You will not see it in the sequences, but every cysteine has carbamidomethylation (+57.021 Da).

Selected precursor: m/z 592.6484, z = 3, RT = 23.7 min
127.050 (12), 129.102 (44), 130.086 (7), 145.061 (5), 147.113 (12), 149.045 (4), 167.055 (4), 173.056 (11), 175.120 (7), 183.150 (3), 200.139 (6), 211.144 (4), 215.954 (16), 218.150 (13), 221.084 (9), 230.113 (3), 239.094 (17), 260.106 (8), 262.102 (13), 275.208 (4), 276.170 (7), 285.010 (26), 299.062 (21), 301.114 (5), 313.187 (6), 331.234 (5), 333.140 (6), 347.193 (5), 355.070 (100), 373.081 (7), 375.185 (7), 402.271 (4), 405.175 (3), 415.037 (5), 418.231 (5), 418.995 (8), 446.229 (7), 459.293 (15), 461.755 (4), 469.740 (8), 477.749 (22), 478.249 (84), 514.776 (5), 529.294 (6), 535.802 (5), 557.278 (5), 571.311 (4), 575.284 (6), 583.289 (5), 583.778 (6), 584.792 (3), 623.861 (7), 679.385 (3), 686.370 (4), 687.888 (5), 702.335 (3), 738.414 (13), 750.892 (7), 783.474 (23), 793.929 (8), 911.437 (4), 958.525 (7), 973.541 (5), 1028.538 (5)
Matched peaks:
- 147.113: y1 +K
- 275.208: y2 +K
- 459.293: y4 +PS
- 783.474: y7 +PVQ
- 623.861: y11++
- 687.888: y12++ +Q
- 738.414: y13++ +T
- 173.056: b2 +GD
- 301.114: b3 +Q
- 129.102: y1-H2O
- 130.086: y1-NH3
- 793.929: y14-NH3++
- 145.061: a2
Candidate: GDQTQSTFKPVQPSKK (confident)
Modified residues: none; Calculated monoisotopic mass: 1774.9214 Da; Precursor error: +1.1 ppm; Intensity explained: 23%; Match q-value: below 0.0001; Observed mass: 1774.923 Da; Residues whose order the peaks leave open: G1-D2, S6-K9, P10-Q12, P13-S14

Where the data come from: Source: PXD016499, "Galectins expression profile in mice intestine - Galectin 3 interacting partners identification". Source species: Mus musculus. The sample: strain: C57BL/6; material: jejunum enterocytes. Protease used: trypsin. Frag. method: HCD.